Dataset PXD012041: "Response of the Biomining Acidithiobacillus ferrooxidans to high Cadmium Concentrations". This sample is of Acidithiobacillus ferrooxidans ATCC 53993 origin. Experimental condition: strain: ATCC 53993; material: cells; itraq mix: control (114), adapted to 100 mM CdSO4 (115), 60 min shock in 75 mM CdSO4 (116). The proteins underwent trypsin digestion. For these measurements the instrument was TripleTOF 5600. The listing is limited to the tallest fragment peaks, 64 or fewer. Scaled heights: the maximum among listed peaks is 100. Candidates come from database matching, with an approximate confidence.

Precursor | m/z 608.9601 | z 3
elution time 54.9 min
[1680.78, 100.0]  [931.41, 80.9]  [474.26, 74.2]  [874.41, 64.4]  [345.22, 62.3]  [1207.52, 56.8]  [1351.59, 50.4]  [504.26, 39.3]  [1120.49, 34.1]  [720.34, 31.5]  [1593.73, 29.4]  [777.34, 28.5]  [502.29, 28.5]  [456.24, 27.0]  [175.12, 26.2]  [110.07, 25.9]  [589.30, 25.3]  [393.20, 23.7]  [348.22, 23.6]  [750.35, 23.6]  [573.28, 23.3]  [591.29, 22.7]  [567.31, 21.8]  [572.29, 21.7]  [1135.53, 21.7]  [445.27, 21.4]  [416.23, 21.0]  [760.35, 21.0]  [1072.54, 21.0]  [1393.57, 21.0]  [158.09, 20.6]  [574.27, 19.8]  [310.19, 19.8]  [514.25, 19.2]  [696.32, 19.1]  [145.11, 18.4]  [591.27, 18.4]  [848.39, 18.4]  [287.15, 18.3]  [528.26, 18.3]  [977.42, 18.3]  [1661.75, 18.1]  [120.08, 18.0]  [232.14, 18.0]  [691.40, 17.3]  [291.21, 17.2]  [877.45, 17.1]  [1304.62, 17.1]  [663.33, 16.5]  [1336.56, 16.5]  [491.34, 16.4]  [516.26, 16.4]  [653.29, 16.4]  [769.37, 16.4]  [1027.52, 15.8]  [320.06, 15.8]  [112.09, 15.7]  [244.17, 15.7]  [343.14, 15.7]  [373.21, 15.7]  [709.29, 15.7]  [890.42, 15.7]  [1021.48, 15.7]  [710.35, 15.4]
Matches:
#1 (+144.10)-SSGQSFRGPGMDEGLR (near certain, 99%)
Bonds covered: 8 of 15 | Source protein: 2-dehydro-3-deoxyphosphooctonate aldolase (kdsA, B5EPM6) | Position in protein: 59-74 | Species: Acidithiobacillus ferrooxidans | Precursor neutral mass: 1823.858 Da | Residues the ladder does not order: S2-Q4, F6-G8, P9-G10, G14-R16
Explained peaks:
Imm-F 120.08
y1-NH3 158.09
b1 232.14
y3 345.22
y4 474.26
b4 504.26
b9-NH3++ 516.26
b5-H2O 573.28
b5-NH3 574.27
y5 589.30
b5 591.29
y6 720.34
b14-H2O++ 760.35
y8 874.41
y12-NH3 1304.62
y15 1593.73